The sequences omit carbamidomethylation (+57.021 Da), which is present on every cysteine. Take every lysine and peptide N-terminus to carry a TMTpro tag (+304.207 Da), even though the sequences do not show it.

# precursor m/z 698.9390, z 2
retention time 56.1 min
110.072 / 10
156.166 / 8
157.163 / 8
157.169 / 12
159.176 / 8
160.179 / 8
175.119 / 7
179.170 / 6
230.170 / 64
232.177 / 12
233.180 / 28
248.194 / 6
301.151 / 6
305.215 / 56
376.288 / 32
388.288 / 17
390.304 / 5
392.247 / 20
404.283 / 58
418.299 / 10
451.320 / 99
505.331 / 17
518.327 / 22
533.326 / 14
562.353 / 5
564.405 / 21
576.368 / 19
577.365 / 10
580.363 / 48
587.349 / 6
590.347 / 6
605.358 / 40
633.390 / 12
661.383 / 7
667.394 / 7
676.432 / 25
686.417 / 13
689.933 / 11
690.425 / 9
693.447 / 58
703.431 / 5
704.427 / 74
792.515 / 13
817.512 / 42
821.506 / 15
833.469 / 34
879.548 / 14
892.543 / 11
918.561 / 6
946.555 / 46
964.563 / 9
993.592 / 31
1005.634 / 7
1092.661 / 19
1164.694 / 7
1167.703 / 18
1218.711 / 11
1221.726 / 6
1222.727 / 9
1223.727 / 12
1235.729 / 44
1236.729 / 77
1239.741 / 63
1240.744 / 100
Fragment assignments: 451.320 = y1, 564.405 = y2, 693.447 = y3, 821.506 = y5, 892.543 = y6, 1005.634 = y7, 392.247 = b1, 505.331 = b2, 576.368 = b3, 633.390 = b4, 704.427 = b5, 833.469 = b6, 946.555 = b7, 686.417 = b5-H2O, 676.432 = a5, 918.561 = a7, 689.933 = parent-H2O^2, 690.425 = parent-NH3^2, 305.215 = intact tag
Plausible peptides:
  SLAGAELK [probable, 95%]
Intensity explained: 37% | Cleavages seen: 7 of 7 | From protein: Sulfhydryl oxidase 2 (QSOX2, Q6ZRP7) | Location: 344-351 | Neutral mass: 1395.863 Da | Residues whose order the peaks leave open: none
Another precursor seems to contribute: VNSVIEK, 2+, precursor 698.94. Ions: 518.327 = b2, 580.363 = y2, 605.358 = b3, 792.515 = y4, 817.512 = b5, 879.548 = y5, 993.592 = y6

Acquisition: Experimental condition: organism: Homo sapiens; influenza A virus; strain: A549; material: cells; fraction: F13. The proteins were cleaved with trypsin. Precursor fragmentation: HCD.